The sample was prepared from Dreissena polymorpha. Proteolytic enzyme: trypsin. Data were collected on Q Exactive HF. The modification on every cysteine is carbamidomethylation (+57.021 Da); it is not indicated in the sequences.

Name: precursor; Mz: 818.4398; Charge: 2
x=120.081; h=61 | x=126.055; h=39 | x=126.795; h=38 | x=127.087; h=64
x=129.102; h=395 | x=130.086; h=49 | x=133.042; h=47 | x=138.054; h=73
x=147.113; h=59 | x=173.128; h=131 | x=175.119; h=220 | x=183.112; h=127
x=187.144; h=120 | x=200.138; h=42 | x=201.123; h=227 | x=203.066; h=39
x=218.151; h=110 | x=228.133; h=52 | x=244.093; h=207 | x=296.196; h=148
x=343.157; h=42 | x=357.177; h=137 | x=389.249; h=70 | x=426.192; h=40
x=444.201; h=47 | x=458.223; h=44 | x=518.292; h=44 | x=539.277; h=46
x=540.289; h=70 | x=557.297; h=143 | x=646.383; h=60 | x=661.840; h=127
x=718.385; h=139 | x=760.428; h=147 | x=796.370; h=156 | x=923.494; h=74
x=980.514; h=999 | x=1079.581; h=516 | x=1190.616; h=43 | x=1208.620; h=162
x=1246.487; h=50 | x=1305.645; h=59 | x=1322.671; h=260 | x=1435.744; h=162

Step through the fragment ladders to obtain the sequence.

Converting the precursor at m/z 818.4398 (2+) to neutral mass gives 1634.865 Da.

In the y series, reading runs from the C-terminus and begins at water plus a proton (19.018):
y1 175.119: +156.101 = R
y3 389.249: +214.130 = a mass that would fit L/I + T
y4 518.292: +129.043 = E
y5 646.383: +128.091 = K
y6 760.428: +114.045 = N
y7 923.494: +163.066 = Y
y8 980.514: +57.020 = G
y9 1079.581: +99.067 = V
y10 1208.620: +129.039 = E
y11 1322.671: +114.051 = N
y12 1435.744: +113.073 = L/I
From the last y ion to the intact peptide (MH+): 200.13 = a mass that would fit L/I + S, or T + V

Here is the b series, read from the N-terminus and starting from a proton (1.007):
b2 201.123: +200.116 = a mass that would fit L/I + S, or T + V
b? 557.297: +356.174 = a stretch of undetermined residues

Together the steps give [200.116]LNEVGYNKE[214.130]R, with each open stretch written as its mass. L is written for L/I.

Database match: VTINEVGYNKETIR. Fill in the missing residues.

The gap of 200.116 is VT, calculated 200.116.
The gap of 214.130 is TI, calculated 214.132.
Its calculated mass is 1634.863 Da, and the precursor gives 1634.865.

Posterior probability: 99%
Ions assigned: 173.13 a2; 175.12 y1; 183.11 b2-H2O; 200.14 internal-IN-CO; 201.12 b2; 228.13 internal-IN; 244.09 internal-NE; 296.20 b3-H2O; 357.18 internal-INE; 389.25 y3; 458.22 internal-TINE; 518.29 y4; 539.28 b5-H2O; 540.29 y9²⁺; 557.30 b5; 646.38 y5; 661.84 y11²⁺; 718.39 y12²⁺; 760.43 y6; 923.49 y7; 980.51 y8; 1079.58 y9; 1190.62 y10-H2O; 1208.62 y10; 1305.65 y11-NH3; 1322.67 y11; 1435.74 y12